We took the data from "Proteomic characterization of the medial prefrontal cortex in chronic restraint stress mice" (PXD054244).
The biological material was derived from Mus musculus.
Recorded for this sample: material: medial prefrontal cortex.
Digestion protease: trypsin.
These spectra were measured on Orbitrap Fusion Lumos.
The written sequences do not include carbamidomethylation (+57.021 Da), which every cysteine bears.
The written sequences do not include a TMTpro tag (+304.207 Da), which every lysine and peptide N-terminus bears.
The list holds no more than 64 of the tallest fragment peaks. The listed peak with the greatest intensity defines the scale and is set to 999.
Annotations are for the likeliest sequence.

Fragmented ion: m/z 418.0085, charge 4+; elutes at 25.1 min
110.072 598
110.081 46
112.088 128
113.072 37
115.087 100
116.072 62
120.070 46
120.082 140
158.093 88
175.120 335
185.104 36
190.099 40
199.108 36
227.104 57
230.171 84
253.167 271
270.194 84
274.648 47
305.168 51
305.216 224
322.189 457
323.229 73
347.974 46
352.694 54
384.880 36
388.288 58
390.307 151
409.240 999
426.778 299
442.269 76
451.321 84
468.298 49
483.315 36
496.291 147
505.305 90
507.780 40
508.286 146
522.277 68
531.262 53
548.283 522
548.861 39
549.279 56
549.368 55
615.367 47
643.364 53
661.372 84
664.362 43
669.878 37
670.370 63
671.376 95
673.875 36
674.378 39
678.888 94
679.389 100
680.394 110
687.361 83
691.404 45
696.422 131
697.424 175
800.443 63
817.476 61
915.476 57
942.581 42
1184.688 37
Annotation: y1 +R = 175.120, y2 +F = 322.189, y4 +PE = 548.283, y4²⁺ = 274.648, y5²⁺ +R = 352.694, y6 +I = 817.476, y6²⁺ = 409.240, b2²⁺ +KD = 426.778, b3²⁺ +I = 483.315, y1-NH3 = 158.093, y2-NH3 = 305.168, y4-NH3 = 531.262, y5-NH3 = 687.361, y6-NH3 = 800.443, y7-NH3 = 915.476, int(PE-CO) = 199.108, int(PE) = 227.104, int(IR) = 270.194, int(IRPE) = 496.291, imm(R-NH3) = 112.088, imm(F) = 120.082, intact tag = 305.216
Peptide: KDIRPEFR, confident, 98%
Chemical formula: C63[13C]14H127N17[15N]4O19
Error: +4.8 ppm
Explained intensity: 53%
Protein: Nuclear factor 1 X-type (Nfix, P70257)
Protein positions: 81-88
Taxon: Mus musculus
Order not shown by the fragments: K1-D2, P5-E6